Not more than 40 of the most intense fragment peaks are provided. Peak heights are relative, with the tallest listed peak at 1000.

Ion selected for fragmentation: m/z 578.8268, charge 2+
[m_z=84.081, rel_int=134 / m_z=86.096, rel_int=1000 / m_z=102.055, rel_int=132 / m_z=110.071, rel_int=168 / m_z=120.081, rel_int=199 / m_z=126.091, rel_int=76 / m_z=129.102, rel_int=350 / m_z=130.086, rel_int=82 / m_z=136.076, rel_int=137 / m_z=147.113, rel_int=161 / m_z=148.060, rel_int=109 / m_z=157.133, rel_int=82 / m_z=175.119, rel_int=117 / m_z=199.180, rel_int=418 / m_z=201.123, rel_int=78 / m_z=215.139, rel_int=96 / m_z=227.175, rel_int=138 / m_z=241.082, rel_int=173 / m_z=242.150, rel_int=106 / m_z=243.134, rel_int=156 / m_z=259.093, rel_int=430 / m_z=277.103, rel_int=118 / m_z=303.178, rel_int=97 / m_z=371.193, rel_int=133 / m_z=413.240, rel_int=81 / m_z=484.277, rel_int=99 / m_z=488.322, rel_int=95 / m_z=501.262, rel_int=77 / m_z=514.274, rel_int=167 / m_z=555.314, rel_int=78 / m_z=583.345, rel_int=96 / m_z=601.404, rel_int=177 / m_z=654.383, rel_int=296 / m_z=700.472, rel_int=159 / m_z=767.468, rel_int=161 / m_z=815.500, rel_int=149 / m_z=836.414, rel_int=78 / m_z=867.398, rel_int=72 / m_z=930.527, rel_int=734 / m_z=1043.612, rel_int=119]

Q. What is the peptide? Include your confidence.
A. (+42.01)-AKEIVAIIEE (0.99)

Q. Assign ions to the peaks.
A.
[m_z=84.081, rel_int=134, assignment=imm(K-NH3) / m_z=86.096, rel_int=1000, assignment=imm(L/I) / m_z=102.055, rel_int=132, assignment=imm(E) / m_z=110.071, rel_int=168, assignment=unassigned / m_z=120.081, rel_int=199, assignment=unassigned / m_z=126.091, rel_int=76, assignment=unassigned / m_z=129.102, rel_int=350, assignment=unassigned / m_z=130.086, rel_int=82, assignment=unassigned / m_z=136.076, rel_int=137, assignment=unassigned / m_z=147.113, rel_int=161, assignment=unassigned / m_z=148.060, rel_int=109, assignment=y1 / m_z=157.133, rel_int=82, assignment=unassigned / m_z=175.119, rel_int=117, assignment=unassigned / m_z=199.180, rel_int=418, assignment=unassigned / m_z=201.123, rel_int=78, assignment=unassigned / m_z=215.139, rel_int=96, assignment=unassigned / m_z=227.175, rel_int=138, assignment=unassigned / m_z=241.082, rel_int=173, assignment=unassigned / m_z=242.150, rel_int=106, assignment=b2 / m_z=243.134, rel_int=156, assignment=unassigned / m_z=259.093, rel_int=430, assignment=y2-H2O / m_z=277.103, rel_int=118, assignment=y2 / m_z=303.178, rel_int=97, assignment=unassigned / m_z=371.193, rel_int=133, assignment=b3 / m_z=413.240, rel_int=81, assignment=int(EIVA) / m_z=484.277, rel_int=99, assignment=b4 / m_z=488.322, rel_int=95, assignment=unassigned / m_z=501.262, rel_int=77, assignment=unassigned / m_z=514.274, rel_int=167, assignment=unassigned / m_z=555.314, rel_int=78, assignment=unassigned / m_z=583.345, rel_int=96, assignment=b5 / m_z=601.404, rel_int=177, assignment=unassigned / m_z=654.383, rel_int=296, assignment=b6 / m_z=700.472, rel_int=159, assignment=unassigned / m_z=767.468, rel_int=161, assignment=b7 / m_z=815.500, rel_int=149, assignment=unassigned / m_z=836.414, rel_int=78, assignment=unassigned / m_z=867.398, rel_int=72, assignment=unassigned / m_z=930.527, rel_int=734, assignment=unassigned / m_z=1043.612, rel_int=119, assignment=unassigned]

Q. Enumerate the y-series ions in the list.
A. y1 and y2.

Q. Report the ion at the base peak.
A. That's imm(L/I) at m/z 86.096, in other words the immonium ion of leucine or isoleucine.

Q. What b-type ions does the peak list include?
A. b2, b3, b4, b5, b6 and b7.